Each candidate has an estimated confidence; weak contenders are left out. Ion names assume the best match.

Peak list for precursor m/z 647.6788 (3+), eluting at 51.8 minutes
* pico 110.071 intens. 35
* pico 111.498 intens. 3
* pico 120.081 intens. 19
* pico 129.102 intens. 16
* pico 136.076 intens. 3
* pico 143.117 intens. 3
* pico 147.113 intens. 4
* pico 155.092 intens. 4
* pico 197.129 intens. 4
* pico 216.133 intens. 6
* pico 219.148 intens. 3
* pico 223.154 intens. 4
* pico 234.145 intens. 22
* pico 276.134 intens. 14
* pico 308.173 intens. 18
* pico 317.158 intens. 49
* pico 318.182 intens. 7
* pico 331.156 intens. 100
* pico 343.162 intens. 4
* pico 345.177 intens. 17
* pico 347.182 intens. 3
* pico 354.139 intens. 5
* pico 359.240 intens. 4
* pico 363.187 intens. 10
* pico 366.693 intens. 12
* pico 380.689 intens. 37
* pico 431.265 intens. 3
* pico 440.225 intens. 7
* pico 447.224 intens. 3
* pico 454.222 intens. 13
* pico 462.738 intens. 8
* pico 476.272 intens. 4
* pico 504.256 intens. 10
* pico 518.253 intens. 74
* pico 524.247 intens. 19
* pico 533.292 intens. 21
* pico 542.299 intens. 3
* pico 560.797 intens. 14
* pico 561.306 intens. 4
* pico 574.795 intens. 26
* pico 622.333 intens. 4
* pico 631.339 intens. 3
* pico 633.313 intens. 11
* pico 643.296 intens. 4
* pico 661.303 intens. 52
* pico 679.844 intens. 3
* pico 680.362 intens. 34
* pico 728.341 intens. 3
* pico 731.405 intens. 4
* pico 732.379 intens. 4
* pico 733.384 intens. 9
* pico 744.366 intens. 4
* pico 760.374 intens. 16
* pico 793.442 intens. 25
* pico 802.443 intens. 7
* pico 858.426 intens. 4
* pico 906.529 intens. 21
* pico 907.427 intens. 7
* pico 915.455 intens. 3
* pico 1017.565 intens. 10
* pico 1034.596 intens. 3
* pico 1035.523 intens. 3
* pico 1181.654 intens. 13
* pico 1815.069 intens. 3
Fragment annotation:
147.11  y1 +K
234.15  y2 +S
363.19  y3 +E
476.27  y4 +I
533.29  y5 +G
680.36  y6 +F
793.44  y7 +L
906.53  y8 +I
1034.60  y9 +Q
1181.65  y10 +F
308.17  b2 +(+42.01)-HK
524.25  b4 +SE
661.30  b5 +H
331.16  b5 2+
760.37  b6 +V
380.69  b6 2+
454.22  b7 2+ +F
518.25  b8 2+ +Q
574.80  b9 2+ +I
631.34  b10 2+ +L
733.38  b12 2+ +FG
129.10  y1-H2O
216.13  y2-H2O
345.18  y3-H2O
1017.57  y9-NH3
643.30  b5-H2O
622.33  b10-H2O 2+
633.31  a5
732.38  a6
276.13  int(FQ)
318.18  int(LFG)
354.14  int(SEH)
431.27  int(ILFG)
447.22  int(FGIE)
110.07  imm(H)
120.08  imm(F)
Matches:
- (+42.01)-HKSEHVFQILFGIESK	99%
PTMs: acetylation on the N-terminus; Error: -0.5 ppm; Source protein: RWD domain-containing protein 2A (RWDD2A, Q9UIY3); Protein positions: 273-288; Observed mass: 1940.015 Da; Order not shown by the fragments: H1-K2, S3-E4

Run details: Sample origin: Homo sapiens. Protease used: trypsin. Fragmentation: HCD.